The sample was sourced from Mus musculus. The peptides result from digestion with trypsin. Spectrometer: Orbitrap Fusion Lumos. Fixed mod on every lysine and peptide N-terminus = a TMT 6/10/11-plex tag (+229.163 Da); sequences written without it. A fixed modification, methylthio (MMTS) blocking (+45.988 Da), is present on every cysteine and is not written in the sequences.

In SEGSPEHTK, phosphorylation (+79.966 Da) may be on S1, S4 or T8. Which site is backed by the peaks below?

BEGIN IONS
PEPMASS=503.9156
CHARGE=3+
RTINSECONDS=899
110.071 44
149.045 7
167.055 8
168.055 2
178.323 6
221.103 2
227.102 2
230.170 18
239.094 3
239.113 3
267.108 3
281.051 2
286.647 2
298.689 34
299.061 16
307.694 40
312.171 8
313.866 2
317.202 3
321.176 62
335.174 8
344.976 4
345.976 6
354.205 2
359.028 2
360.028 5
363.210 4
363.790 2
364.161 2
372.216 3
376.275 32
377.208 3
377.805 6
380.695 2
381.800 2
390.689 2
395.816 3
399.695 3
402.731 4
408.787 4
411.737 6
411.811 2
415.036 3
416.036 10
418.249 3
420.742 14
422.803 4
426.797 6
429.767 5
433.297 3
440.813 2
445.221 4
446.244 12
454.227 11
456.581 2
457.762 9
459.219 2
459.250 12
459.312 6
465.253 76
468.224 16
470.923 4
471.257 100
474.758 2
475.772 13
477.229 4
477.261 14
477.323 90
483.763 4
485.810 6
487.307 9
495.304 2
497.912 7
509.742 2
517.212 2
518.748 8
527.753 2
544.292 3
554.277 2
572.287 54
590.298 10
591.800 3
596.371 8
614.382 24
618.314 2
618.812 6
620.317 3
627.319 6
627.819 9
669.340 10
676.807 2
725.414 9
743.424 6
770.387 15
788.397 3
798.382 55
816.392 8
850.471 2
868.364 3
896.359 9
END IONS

On the basis of b1 at 317.202 and b2 at 446.244, the site that fits is S4, not S1. Agreement with y3^2+ at 307.694, y2 at 477.323 and y3 at 614.382 is found for S4 but not for T8. So it is S4: SEGS(+79.97)PEHTK.

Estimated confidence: confident, 99%
Fragment assignments:
mz,ion
110.07,Imm-H
221.10,int. HT-18
227.10,int. PE
230.17,cleaved tag
239.11,int. HT
267.11,int. EH
298.69,y3-18^2+
307.69,y3^2+
317.20,b1
363.21,y4-18^2+
364.16,int. PEH
372.22,y4^2+
376.28,y1
411.74,y5-18^2+
418.25,a2
420.74,y5^2+
446.24,b2
459.31,y2-18
468.22,b7-98^2+
471.26,parent-98^3+
477.32,y2
483.76,y7-98^2+
497.91,parent-18^3+
517.21,b7^2+
518.75,b8-98^2+
572.29,b4-98
596.37,y3-18
614.38,y3
669.34,b5-98
725.41,y4-18
743.42,y4
798.38,b6-98
868.36,a6
896.36,b6